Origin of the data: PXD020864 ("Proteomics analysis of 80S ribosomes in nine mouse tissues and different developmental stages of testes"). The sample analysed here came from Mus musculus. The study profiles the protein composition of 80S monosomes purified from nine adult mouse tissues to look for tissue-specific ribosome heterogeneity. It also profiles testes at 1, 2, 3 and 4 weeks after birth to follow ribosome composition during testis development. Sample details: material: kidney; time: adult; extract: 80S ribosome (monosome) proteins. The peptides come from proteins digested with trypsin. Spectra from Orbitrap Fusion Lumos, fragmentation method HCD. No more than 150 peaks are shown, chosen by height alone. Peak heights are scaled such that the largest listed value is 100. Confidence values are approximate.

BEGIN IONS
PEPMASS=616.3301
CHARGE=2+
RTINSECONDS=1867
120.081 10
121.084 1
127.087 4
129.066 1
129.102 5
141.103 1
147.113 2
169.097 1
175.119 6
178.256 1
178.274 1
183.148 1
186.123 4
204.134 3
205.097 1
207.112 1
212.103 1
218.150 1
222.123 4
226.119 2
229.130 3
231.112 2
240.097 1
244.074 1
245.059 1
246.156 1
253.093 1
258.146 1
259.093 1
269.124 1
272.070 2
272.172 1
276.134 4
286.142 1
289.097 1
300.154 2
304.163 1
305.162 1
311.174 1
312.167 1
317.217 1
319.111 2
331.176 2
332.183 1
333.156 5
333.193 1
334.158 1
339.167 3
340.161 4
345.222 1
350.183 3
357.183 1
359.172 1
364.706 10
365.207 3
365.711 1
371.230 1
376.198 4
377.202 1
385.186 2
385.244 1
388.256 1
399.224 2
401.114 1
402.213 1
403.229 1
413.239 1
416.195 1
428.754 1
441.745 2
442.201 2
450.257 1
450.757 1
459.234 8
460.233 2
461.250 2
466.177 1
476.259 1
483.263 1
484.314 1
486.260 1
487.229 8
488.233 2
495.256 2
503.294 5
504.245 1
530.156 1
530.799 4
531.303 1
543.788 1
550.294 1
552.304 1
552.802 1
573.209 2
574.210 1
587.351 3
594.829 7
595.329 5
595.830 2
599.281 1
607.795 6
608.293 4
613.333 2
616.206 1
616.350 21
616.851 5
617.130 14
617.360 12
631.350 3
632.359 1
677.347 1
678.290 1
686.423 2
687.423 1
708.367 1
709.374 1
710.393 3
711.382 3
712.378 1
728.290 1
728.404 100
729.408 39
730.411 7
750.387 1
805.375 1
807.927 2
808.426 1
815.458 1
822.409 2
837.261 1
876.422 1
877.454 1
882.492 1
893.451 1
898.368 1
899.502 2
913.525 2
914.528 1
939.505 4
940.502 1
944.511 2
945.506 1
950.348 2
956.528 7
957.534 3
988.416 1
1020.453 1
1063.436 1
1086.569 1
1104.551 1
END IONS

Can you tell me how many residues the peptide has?
The peptide is 12 residues long.

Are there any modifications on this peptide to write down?
Reportable modification: yes; carbamylation on K5.

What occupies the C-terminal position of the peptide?
Arginine [R].

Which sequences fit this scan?
GAFGK(+43.01)PQGTVAR
P(correct): 0.90

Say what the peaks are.
120.081 is immonium F, 121.084 is immonium F isotope, 129.066 is b2, 175.119 is y1, 205.097 is internal-FG, 226.119 is internal-PQ, 229.130 is y2-NH3, 246.156 is y2, 258.146 is internal-GTV, 276.134 is b3, 305.162 is a4, 333.156 is b4, 334.158 is b4 isotope, 345.222 is y3, 364.706 is y7 2+, 365.207 is y7 2+ isotope, 365.711 is y7 2+ 2nd isotope, 376.198 is internal-FGK(+43.01), 377.202 is internal-FGK(+43.01) isotope, 385.186 is b8-NH3 2+, 441.745 is y8-NH3 2+, 450.257 is y8 2+, 450.757 is y8 2+ isotope, 487.229 is b5-NH3, 488.233 is b5-NH3 isotope, 503.294 is y5, 543.788 is y10-NH3 2+, 552.304 is y10 2+, 552.802 is y10 2+ isotope, 631.350 is y6, 710.393 is y7-H2O, 711.382 is y7-NH3, 728.404 is y7, 729.408 is y7 isotope, 730.411 is y7 2nd isotope, 899.502 is y8, 939.505 is y9-NH3, 940.502 is y9-NH3 isotope, 956.528 is y9, 957.534 is y9 isotope, 1086.569 is y10-NH3

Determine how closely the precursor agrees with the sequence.
Calc. m/z 616.3307, error -1.0 ppm.

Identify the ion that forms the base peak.
m/z 728.404: y7, the last 7 residues (PQGTVAR), charge 1+.

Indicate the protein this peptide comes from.
Large ribosomal subunit protein uL16-like (Rpl10l, P86048), residues 117 to 128 (shared; other genes: 2).

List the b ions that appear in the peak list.
b2, b3 and b4.